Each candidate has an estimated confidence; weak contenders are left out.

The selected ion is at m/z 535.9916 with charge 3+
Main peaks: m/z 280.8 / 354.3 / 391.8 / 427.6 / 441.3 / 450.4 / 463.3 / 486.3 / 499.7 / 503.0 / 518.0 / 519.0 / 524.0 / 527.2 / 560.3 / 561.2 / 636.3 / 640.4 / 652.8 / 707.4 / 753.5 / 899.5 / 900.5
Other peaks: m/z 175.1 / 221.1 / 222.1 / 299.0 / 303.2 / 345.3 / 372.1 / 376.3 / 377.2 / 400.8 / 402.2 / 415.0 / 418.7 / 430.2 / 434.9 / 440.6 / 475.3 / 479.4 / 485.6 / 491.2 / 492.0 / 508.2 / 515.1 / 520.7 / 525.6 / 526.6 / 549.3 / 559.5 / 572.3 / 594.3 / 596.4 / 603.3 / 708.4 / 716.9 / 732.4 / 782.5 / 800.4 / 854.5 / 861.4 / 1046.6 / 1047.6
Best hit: (+229.16)-DIQLTVFPSK(+229.16)
Confidence: 99%
Modifications: a TMT 6/10/11-plex tag on the N-terminus and a TMT 6/10/11-plex tag on K10
Chemical formula: C69[13C]8H126N14[15N]2O20
Error: -0.9 ppm
Bonds covered: 6 of 9
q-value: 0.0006
Protein: Vascular cell adhesion protein 1 (Vcam1, P29533)
Location: 602-611
Labelled peaks: b6-H2O++ 441.3 | y3 560.3 | b7++ 524.0 | b6++ 450.4 | y3++ 280.8 | y4++ 354.3 | y4 707.4 | b6 899.5 | y3 isotope 561.2 | b5-H2O++ 391.8 | b6 isotope 900.5 | y2 463.3 | b5++ 400.8 | b7 1046.6 | y4 isotope 708.4 | b5-H2O 782.5 | y1 376.3 | b7 isotope 1047.6 | b1 345.3 | b5 800.4 | b8++ 572.3 | a2 430.2

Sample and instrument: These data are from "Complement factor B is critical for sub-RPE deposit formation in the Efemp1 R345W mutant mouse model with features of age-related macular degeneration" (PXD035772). The sample was sourced from Mus musculus. The proteins had been digested by trypsin. Run on Orbitrap Fusion Lumos, fragmented with CID. Fragment tolerance: 0.5 m/z.